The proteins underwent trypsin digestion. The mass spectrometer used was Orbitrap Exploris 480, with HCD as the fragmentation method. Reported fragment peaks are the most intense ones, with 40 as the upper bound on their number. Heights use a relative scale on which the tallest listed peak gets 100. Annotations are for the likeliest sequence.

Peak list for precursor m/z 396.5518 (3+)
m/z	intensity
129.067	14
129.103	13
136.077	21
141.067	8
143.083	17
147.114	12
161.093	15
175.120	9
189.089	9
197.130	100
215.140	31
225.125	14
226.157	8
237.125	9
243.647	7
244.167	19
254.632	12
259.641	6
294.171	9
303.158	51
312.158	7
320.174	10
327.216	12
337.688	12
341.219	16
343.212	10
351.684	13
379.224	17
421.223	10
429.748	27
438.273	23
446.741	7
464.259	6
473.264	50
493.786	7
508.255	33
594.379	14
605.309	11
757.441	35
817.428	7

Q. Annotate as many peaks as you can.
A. 129.103 y1-H2O; 136.077 Imm-Y; 147.114 y1; 161.093 ST-CO internal; 189.089 ST internal; 215.140 a2; 225.125 b2-H2O; 226.157 y2-H2O; 244.167 y2; 312.158 b3-H2O; 320.174 YR internal; 341.219 y3; 379.224 y6++; 421.223 TYR internal; 429.748 y7++; 438.273 y4; 464.259 y8-H2O++; 473.264 y8++; 508.255 STYR internal; 594.379 y5; 757.441 y6

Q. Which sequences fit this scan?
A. ELSTYRPPPK
Reliability: 99%

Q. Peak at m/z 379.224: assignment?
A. The ion at m/z 379.224 is y6++, corresponding to the last 6 residues (YRPPPK), charge 2+.